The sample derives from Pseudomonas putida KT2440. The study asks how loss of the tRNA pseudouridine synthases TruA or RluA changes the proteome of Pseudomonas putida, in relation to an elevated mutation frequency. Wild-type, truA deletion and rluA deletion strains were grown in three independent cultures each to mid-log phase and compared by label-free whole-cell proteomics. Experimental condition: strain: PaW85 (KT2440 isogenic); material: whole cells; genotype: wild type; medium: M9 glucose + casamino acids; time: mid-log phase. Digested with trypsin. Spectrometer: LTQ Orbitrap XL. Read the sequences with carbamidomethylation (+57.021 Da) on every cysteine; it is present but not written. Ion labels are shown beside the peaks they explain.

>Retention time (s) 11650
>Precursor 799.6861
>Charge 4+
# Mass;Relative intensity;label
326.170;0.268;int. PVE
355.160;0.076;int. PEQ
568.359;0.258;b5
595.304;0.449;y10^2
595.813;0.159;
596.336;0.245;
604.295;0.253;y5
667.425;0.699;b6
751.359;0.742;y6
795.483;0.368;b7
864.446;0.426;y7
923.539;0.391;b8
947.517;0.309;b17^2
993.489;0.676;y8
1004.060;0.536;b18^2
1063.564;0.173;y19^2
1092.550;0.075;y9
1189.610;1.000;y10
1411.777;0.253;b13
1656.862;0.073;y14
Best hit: LRVQAVQQFGGNIKPEQLPVELFEEQAK
Assignment confidence: confident
Also possible: n/a
Elemental formula: C144H231N39O43 | Theoretical neutral mass: 3194.7088 Da | Mass error: +2.0 ppm | Bonds covered: 14 of 27 | Protein match: Trigger factor (tig, Q88KJ1) | Position in protein: 314-341 | Neutral mass: 3194.715 Da